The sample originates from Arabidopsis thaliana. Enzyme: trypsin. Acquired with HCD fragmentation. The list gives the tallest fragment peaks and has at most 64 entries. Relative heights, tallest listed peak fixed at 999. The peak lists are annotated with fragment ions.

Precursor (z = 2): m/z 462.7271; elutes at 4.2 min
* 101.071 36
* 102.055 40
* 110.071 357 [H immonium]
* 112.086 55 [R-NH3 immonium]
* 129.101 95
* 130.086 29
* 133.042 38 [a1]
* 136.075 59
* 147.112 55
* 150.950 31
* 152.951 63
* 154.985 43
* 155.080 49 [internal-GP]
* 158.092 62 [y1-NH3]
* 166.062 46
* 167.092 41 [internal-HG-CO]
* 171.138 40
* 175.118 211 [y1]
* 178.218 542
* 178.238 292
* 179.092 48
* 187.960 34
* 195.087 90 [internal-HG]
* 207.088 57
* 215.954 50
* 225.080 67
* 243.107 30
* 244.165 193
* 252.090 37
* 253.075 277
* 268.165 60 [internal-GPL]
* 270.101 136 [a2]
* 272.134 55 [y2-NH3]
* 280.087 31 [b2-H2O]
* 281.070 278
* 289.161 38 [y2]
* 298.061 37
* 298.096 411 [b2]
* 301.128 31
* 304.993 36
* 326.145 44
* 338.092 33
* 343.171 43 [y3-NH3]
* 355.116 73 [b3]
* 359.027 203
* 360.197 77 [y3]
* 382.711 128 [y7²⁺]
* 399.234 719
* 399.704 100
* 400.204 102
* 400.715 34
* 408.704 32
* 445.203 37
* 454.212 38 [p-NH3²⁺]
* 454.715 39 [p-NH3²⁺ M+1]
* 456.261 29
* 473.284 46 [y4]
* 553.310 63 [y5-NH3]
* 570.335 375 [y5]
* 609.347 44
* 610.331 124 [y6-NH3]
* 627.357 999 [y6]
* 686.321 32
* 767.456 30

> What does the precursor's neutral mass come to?
M = (m/z − 1.00728) × 2 = 923.440 Da.

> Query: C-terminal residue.
Arginine, i.e. R.

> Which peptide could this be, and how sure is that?
C(cam)HGPLANR 0.99

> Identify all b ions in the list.
b2 and b3.

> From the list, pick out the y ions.
y1, y2, y3, y4, y5, y6 and y7.

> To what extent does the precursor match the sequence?
Since the calculated m/z is 462.7271, the error works out to +0.1 ppm.